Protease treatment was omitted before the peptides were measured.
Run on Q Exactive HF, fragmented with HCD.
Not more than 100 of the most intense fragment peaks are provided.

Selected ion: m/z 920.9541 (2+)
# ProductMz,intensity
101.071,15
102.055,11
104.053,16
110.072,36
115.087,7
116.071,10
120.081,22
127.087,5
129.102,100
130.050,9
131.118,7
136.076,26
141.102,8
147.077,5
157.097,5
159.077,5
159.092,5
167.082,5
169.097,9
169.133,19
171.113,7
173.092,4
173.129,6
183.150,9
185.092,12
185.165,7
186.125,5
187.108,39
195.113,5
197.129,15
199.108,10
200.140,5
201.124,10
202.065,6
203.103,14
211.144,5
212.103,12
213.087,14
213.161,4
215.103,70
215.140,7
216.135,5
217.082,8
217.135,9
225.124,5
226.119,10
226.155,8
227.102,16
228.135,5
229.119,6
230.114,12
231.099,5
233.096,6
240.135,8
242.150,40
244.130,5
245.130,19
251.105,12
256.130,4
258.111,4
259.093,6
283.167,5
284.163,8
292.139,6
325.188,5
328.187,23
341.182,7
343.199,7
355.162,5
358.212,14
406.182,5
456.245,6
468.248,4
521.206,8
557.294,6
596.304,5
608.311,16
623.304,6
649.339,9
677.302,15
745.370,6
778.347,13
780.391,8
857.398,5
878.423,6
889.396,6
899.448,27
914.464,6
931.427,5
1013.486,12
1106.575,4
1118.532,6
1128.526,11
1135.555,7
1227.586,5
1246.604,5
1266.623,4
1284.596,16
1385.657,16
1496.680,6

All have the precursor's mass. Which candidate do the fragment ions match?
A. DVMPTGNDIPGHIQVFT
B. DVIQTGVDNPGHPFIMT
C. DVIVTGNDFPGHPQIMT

B
Matches (b and y ions) = 2 for A, 13 for B and 3 for C.

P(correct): 0.99
Assignments:
- 215.10: b2
- 187.11: a2
- 110.07: imm H
- 899.45: y8
- 328.19: b3
- 120.08: imm F
- 608.31: y5
- 1385.66: y13
- 1284.60: y12
- 104.05: imm M
- 101.07: imm Q
- 358.21: internal-PFI
- 251.11: y2
- 1013.49: y9
- 102.06: y1-H2O
- 1128.53: y10
- 343.20: internal-IQT
- 1496.68: y14-NH3
- 456.25: b4
- 745.37: y6
- 557.29: b5
- 292.14: internal-PGH
- 233.10: y2-H2O
- 406.18: internal-NPGH
- 1227.59: y11
- 596.30: b6-H2O
- 325.19: internal-IQT-H2O